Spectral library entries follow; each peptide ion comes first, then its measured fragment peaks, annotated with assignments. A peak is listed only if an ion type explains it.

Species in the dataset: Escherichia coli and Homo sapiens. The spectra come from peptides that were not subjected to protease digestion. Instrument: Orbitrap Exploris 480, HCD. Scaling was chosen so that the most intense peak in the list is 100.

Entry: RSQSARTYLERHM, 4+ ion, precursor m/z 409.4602
110.071[100%] immonium H; 136.076[37%] immonium Y; 150.058[60%] y1; 215.140[30%] int LE-CO; 243.133[18%] int LE; 287.117[13%] y2; 343.686[15%] b6++; 372.198[30%] b3; 394.213[27%] b7++; 404.956[12%] precursor-H2O++++
405.206[35%] precursor-NH3++++; 405.455[38%] precursor-NH3++++ isotope; 443.214[22%] y3; 450.241[74%] b11+++; 467.238[15%] b8-NH3++; 475.744[71%] b8++; 495.927[64%] b12+++; 532.287[17%] b9++; 544.769[11%] y8-NH3++; 572.260[53%] y4
588.804[11%] y9++; 596.809[25%] b10++; 632.313[25%] y10++; 666.348[20%] b11-NH3++; 674.860[52%] b11++; 685.343[24%] y5
Probability correct: 99%

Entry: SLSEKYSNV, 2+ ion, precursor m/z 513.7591
118.086[4%] y1; 136.076[15%] immonium Y; 173.129[100%] a2; 201.124[20%] b2; 345.178[4%] int SEK; 508.239[9%] int SEKY; 610.321[7%] y5; 708.357[4%] b6; 739.358[4%] y6; 808.386[4%] y7-H2O
809.368[6%] y7-NH3; 826.394[33%] y7
Probability correct: 99%

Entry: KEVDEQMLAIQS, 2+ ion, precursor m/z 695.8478
157.134[14%] int LA-CO; 185.129[11%] int LA; 216.098[58%] y2-H2O; 217.082[44%] y2-NH3; 234.109[39%] y2; 240.135[5%] b2-H2O; 242.150[23%] int IQ; 313.189[6%] int AIQ; 347.193[5%] y3; 430.694[6%] b7++
472.245[6%] b4; 487.241[6%] b8++; 522.753[5%] b9++; 729.341[21%] b6; 860.381[47%] b7; 955.462[5%] b8-H2O; 956.441[6%] b8-NH3; 973.466[33%] b8; 1016.513[8%] a9; 1026.497[8%] b9-H2O
1027.485[8%] b9-NH3; 1044.504[100%] b9; 1157.589[31%] b10
Probability correct: 99%